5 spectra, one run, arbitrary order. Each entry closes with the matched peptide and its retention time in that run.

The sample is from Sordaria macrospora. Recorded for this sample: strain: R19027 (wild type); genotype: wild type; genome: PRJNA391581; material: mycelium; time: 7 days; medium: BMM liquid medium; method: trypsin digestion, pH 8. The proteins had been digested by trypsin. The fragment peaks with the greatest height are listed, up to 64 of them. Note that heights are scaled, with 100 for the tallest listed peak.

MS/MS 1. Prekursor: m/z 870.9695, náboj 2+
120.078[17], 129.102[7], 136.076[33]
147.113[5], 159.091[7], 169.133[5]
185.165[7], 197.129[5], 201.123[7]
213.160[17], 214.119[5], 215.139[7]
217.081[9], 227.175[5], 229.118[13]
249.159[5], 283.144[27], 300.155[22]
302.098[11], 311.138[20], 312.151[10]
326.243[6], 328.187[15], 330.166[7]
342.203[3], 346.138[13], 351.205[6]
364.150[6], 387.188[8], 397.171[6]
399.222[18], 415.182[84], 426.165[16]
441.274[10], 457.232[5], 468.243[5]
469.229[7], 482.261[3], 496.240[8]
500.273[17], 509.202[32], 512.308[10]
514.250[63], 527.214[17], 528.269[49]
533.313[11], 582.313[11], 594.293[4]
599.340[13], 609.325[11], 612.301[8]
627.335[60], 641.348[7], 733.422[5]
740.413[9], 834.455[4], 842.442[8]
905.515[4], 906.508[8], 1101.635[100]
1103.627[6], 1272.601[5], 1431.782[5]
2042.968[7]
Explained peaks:
147.113  y1 +K
533.313  y4 +C(+57.02)IL
733.422  y6 +SL
905.515  y8 +AT
1101.635  y10 +PV
311.138  b2 +YF
426.165  b3 +D
527.214  b4 +T
129.102  y1-H2O
509.202  b4-H2O
283.144  a2
330.166  DTI internal
346.138  FDT-H2O internal
364.150  FDT internal
120.078  F immonium
136.076  Y immonium
Peptide call: YFDTIPVATSLC(+57.02)ILK 0.99
Recorded at 87.3 min

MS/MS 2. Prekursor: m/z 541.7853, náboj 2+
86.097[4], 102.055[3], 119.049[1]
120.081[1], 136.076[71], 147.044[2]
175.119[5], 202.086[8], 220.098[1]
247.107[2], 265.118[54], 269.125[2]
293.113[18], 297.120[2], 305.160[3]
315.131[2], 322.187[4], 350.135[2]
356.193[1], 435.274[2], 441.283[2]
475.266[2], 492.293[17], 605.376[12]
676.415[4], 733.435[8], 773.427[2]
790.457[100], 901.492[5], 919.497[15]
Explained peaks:
175.119  y1 +R
322.187  y2 +F
435.274  y3 +I
492.293  y4 +G
605.376  y5 +L
676.415  y6 +A
733.435  y7 +G
790.457  y8 +G
919.497  y9 +E
293.113  b2 +YE
350.135  b3 +G
305.160  y2-NH3
475.266  y4-NH3
773.427  y8-NH3
901.492  y9-H2O
265.118  a2
315.131  EGGA internal
86.097  L/I immonium
102.055  E immonium
120.081  F immonium
136.076  Y immonium
Peptide call: YEGGALGIFR 0.99
Recorded at 52.0 min

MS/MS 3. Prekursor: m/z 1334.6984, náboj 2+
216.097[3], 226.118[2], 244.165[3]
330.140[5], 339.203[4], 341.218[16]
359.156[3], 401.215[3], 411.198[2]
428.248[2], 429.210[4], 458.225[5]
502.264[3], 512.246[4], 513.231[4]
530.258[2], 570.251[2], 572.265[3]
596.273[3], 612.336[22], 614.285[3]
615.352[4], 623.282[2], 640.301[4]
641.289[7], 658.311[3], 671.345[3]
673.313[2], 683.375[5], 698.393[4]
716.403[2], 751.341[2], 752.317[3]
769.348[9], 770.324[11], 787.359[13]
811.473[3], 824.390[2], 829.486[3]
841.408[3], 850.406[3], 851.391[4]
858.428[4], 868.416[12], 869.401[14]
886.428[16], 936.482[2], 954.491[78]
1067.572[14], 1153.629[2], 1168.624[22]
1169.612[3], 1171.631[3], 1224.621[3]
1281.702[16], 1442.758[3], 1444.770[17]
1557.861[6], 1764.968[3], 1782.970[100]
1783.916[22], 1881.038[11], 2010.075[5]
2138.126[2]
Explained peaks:
244.165  y2 +PK
341.218  y3 +P
428.248  y4 +S
612.336  y6 +PS
683.375  y7 +A
954.491  y10 +PSS
1067.572  y11 +L
1168.624  y12 +T
1281.702  y13 +I
1444.770  y14 +Y
1557.861  y15 +L
1782.970  y17 +PQ
216.097  b2 +NT
330.140  b4 +GG
429.210  b5 +V
530.258  b6 +T
658.311  b8 +GA
787.359  b9 +E
886.428  b10 +V
1224.621  b13 +PQL
936.482  y10-H2O
1764.968  y17-H2O
411.198  b5-H2O
512.246  b6-H2O
513.231  b6-NH3
570.251  b7-NH3
640.301  b8-H2O
641.289  b8-NH3
769.348  b9-H2O
770.324  b9-NH3
868.416  b10-H2O
869.401  b10-NH3
401.215  a5
502.264  a6
858.428  a10
226.118  PQ internal
339.203  PQL internal
359.156  TGAE internal
615.352  PQLYI internal
716.403  PQLYIT internal
Peptide call: NTGGVTGAEVPQLYITLPSSAPSSPPK 0.99
Recorded at 77.9 min

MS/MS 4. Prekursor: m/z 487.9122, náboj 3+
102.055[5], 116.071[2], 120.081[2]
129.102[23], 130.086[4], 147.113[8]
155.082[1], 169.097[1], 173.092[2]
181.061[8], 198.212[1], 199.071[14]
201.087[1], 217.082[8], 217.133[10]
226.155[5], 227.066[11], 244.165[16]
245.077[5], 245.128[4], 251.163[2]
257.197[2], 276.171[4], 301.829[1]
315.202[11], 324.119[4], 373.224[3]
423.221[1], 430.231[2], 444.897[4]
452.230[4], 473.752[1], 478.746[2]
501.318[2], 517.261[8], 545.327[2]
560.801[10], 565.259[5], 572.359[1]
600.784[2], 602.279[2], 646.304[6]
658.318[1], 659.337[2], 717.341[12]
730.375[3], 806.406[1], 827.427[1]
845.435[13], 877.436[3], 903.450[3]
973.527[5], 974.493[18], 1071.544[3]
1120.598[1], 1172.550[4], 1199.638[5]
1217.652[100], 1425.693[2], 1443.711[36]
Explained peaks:
147.113  y1 +K
244.165  y2 +P
315.202  y3 +A
430.231  y4 +D
517.261  y5 +S
646.304  y6 +E
717.341  y7 +A
845.435  y8 +K
423.221  y8++
973.527  y9 +K
1120.598  y10 +F
560.801  y10++
1217.652  y11 +P
444.897  y12+++ +D
245.077  b2 +ED
129.102  y1-H2O
130.086  y1-NH3
226.155  y2-H2O
827.427  y8-H2O
1199.638  y11-H2O
227.066  b2-H2O
324.119  b3-H2O
565.259  b10-H2O++
600.784  b11-H2O++
102.055  a1
217.082  a2
169.097  AP internal
173.092  AE-CO internal
201.087  AE internal
217.133  PF-CO internal
245.128  PF internal
257.197  KK internal
276.171  FK internal
373.224  PFK internal
501.318  PFKK internal
572.359  PFKKA internal
120.081  F immonium
Peptide call: EDPFKKAESDAPK 0.99
Recorded at 16.8 min

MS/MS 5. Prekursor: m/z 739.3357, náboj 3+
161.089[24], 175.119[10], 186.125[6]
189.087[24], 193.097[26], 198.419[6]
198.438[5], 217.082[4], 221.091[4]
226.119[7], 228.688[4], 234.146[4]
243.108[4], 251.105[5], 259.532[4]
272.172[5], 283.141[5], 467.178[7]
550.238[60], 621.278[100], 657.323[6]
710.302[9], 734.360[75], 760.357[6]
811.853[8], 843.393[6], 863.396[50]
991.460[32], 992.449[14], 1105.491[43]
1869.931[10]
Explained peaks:
175.119  y1 +R
550.238  y5
621.278  y6 +A
734.360  y7 +L
863.396  y8 +E
991.460  y9 +Q
1105.491  y10 +N
189.087  b2 +TS
467.178  b4 +YD
710.302  b6 +KD
161.089  a2
186.125  GK internal
217.082  DT internal
243.108  NQ internal
251.105  SY internal
Peptide call: TSYDKDTDGKNQELAGC(+57.02)SAR 0.99
Recorded at 9.1 min